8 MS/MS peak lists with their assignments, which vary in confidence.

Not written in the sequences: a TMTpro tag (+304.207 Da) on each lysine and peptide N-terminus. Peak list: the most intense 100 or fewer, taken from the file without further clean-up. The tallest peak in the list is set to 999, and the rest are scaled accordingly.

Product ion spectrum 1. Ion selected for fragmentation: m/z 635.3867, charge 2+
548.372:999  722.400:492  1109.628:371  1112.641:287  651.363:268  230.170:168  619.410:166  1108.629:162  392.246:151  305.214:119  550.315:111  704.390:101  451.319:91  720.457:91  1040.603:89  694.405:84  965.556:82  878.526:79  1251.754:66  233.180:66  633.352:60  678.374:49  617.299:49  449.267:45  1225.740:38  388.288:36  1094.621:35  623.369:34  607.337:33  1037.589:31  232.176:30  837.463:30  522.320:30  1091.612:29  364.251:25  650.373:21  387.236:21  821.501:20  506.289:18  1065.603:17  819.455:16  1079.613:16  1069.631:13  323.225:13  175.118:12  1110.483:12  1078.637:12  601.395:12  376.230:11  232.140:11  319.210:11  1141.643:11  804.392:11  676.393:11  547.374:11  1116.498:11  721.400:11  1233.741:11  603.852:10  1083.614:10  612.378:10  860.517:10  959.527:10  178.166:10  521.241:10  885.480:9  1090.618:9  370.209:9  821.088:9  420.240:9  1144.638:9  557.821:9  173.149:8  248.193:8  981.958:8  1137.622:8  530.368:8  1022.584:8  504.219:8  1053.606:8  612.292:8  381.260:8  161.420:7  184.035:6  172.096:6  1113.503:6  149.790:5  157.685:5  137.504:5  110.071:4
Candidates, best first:
#1 GSTTAPK	unlikely
Measured neutral mass: 1268.759 Da
Matched peaks: 451.32 is y1+, 548.37 is y2+, 619.41 is y3+, 720.46 is y4+, 821.50 is y5+, 449.27 is b2+, 550.32 is b3+, 651.36 is b4+, 722.40 is b5+, 819.46 is b6+, 601.40 is y3-H2O+, 633.35 is b4-H2O+, 704.39 is b5-H2O+, 522.32 is a3+, 623.37 is a4+, 694.41 is a5+, 305.21 is whole tag

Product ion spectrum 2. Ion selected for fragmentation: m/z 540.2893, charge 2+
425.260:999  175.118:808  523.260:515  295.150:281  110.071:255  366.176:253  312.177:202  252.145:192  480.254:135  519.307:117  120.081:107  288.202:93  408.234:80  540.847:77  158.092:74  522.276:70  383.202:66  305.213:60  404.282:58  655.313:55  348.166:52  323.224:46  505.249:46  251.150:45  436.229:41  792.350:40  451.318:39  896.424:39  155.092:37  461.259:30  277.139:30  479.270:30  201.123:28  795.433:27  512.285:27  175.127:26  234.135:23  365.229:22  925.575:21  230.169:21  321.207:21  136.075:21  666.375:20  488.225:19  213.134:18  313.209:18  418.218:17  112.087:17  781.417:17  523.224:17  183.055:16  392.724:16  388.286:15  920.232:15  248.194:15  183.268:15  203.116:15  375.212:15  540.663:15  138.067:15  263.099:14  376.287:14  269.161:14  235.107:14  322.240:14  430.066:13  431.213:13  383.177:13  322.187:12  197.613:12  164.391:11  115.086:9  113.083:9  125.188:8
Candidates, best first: unknown
Measured neutral mass: 1078.564 Da

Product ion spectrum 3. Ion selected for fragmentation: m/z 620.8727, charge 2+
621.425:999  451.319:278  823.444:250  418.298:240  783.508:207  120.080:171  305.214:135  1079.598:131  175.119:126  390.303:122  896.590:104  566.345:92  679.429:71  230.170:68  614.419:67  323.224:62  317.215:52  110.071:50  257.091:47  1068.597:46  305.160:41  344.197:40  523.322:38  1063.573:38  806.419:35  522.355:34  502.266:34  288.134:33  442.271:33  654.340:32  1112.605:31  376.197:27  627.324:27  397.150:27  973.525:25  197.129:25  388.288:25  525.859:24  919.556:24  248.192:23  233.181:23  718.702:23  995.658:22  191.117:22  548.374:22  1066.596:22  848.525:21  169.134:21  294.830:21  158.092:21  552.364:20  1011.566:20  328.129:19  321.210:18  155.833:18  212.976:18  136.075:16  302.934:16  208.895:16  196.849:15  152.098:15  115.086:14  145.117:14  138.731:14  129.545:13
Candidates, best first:
#1 IPVFSAFR	possible
Measured neutral mass: 1239.731 Da
Matched peaks: 175.12 is y1+, 627.32 is y5+, 823.44 is y7+, 418.30 is b1+, 614.42 is b3+, 848.53 is b5+, 919.56 is b6+, 158.09 is y1-NH3+, 305.16 is y2-NH3+, 376.20 is y3-NH3+, 806.42 is y7-NH3+, 390.30 is a1+, 344.20 is internal PVF, 502.27 is internal PVFSA, 120.08 is Imm-F, 305.21 is whole tag

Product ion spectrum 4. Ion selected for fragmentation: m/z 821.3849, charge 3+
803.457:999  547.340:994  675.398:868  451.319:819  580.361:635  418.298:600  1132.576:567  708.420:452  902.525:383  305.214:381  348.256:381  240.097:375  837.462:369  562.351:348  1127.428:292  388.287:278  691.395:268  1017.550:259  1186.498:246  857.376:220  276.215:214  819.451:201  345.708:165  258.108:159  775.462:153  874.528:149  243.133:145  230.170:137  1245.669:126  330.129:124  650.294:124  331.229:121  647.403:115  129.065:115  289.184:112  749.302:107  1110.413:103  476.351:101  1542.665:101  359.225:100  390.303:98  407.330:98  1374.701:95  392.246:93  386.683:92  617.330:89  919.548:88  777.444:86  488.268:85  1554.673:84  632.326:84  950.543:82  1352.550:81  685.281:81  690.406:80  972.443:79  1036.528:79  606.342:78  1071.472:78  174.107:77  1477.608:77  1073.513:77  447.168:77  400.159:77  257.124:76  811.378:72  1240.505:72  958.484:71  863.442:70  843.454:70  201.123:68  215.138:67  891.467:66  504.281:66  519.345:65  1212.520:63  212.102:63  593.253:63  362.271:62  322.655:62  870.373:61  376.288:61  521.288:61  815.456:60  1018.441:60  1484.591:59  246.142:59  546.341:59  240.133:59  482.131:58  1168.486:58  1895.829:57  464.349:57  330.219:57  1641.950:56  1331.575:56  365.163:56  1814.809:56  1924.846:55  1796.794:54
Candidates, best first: no reliable match
Measured neutral mass: 2461.133 Da

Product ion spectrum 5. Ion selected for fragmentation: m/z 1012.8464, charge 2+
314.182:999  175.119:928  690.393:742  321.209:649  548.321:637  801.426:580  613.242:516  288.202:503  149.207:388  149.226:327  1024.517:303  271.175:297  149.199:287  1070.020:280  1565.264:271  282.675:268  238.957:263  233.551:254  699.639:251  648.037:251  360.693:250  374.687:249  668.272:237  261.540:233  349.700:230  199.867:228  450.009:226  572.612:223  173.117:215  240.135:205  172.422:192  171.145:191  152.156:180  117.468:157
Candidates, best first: no confident match
Measured neutral mass: 2023.678 Da

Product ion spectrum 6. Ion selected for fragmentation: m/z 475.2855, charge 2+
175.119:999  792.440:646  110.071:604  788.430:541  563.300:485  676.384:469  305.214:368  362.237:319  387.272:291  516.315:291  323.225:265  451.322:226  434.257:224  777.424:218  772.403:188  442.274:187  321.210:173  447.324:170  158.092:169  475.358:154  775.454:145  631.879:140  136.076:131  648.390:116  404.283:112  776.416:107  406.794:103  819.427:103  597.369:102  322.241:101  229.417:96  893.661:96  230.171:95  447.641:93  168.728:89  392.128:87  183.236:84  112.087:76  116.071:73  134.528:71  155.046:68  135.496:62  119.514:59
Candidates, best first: unidentified
Measured neutral mass: 948.556 Da

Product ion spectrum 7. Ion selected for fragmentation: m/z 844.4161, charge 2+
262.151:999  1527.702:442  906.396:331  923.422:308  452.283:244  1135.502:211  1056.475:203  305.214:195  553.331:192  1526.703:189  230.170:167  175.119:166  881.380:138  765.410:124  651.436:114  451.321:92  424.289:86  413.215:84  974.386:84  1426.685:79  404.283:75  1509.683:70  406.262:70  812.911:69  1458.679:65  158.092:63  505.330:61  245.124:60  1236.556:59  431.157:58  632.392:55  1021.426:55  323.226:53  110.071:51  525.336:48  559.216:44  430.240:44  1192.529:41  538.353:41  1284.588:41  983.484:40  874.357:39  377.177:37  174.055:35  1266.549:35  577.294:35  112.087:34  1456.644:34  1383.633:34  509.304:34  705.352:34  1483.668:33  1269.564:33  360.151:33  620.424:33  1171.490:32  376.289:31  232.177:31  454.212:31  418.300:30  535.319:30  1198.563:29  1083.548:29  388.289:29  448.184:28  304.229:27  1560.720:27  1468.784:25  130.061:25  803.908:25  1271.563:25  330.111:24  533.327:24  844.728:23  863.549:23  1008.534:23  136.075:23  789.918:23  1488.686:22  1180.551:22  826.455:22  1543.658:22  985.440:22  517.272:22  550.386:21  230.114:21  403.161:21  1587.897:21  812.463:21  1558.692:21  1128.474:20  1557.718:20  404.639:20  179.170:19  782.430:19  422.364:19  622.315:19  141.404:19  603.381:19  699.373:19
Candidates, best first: unassigned
Measured neutral mass: 1686.818 Da

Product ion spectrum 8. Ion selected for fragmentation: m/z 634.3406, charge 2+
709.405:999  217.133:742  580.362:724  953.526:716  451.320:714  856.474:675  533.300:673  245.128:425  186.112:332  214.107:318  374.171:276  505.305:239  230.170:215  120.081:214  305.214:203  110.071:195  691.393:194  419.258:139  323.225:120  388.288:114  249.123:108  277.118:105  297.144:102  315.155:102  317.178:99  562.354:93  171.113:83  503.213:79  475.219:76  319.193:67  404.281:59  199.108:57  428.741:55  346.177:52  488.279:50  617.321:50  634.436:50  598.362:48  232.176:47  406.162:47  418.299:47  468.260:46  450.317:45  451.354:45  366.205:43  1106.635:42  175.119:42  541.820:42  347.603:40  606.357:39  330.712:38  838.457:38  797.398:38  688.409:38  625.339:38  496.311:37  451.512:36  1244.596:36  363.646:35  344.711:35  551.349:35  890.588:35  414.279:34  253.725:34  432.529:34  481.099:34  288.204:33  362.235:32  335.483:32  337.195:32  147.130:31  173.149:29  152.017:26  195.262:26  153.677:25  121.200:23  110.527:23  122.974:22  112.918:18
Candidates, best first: none found
Measured neutral mass: 1266.667 Da

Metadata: Source organism: Mus musculus. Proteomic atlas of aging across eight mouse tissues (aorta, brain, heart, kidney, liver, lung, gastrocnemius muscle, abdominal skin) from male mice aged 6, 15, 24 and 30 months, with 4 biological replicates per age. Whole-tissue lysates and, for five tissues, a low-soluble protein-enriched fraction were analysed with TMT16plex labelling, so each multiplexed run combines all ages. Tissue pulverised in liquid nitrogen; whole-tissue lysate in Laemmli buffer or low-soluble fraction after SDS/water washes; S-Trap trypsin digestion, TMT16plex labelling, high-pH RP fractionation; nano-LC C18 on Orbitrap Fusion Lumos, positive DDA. enzyme=trypsin. The mass spectrometer used for acquisition was Orbitrap Fusion Lumos.